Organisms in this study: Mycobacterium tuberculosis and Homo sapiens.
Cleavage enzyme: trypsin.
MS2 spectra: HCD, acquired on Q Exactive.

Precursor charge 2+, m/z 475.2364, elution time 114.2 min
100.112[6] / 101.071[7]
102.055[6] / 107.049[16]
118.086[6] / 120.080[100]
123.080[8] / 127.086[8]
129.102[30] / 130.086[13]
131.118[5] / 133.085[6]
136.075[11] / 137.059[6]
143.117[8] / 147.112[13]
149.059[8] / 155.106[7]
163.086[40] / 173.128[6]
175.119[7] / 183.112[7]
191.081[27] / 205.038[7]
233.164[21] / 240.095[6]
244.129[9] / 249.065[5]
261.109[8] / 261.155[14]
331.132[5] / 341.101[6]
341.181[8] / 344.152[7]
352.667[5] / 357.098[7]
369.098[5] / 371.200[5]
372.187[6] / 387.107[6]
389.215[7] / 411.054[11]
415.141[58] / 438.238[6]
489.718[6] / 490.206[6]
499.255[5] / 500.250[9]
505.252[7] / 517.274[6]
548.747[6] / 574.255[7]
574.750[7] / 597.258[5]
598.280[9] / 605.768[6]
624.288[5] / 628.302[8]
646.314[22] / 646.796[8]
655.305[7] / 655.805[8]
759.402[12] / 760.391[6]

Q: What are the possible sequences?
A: [Carbamyl]-FLEQQNK
Estimated confidence: 90%

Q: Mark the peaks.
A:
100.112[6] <?> / 101.071[7] <immonium Q>
102.055[6] <immonium E> / 107.049[16] <?>
118.086[6] <?> / 120.080[100] <immonium F>
123.080[8] <?> / 127.086[8] <?>
129.102[30] <y1-H2O> / 130.086[13] <y1-NH3>
131.118[5] <?> / 133.085[6] <?>
136.075[11] <?> / 137.059[6] <?>
143.117[8] <?> / 147.112[13] <y1>
149.059[8] <?> / 155.106[7] <?>
163.086[40] <a1> / 173.128[6] <?>
175.119[7] <?> / 183.112[7] <?>
191.081[27] <b1> / 205.038[7] <?>
233.164[21] <?> / 240.095[6] <?>
244.129[9] <y2-NH3> / 249.065[5] <?>
261.109[8] <?> / 261.155[14] <y2>
331.132[5] <?> / 341.101[6] <?>
341.181[8] <?> / 344.152[7] <?>
352.667[5] <?> / 357.098[7] <?>
369.098[5] <?> / 371.200[5] <y6-H2O 2+>
372.187[6] <y3-NH3> / 387.107[6] <?>
389.215[7] <y3> / 411.054[11] <?>
415.141[58] <?> / 438.238[6] <?>
489.718[6] <?> / 490.206[6] <?>
499.255[5] <?> / 500.250[9] <y4-NH3>
505.252[7] <?> / 517.274[6] <y4>
548.747[6] <?> / 574.255[7] <?>
574.750[7] <?> / 597.258[5] <?>
598.280[9] <?> / 605.768[6] <?>
624.288[5] <?> / 628.302[8] <y5-H2O>
646.314[22] <y5> / 646.796[8] <?>
655.305[7] <?> / 655.805[8] <?>
759.402[12] <y6> / 760.391[6] <?>

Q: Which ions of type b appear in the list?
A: b1.

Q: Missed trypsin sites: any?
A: The peptide contains none.

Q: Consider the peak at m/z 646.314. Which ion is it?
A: That peak, m/z 646.314, is y5: the last 5 residues (EQQNK), charge 1+.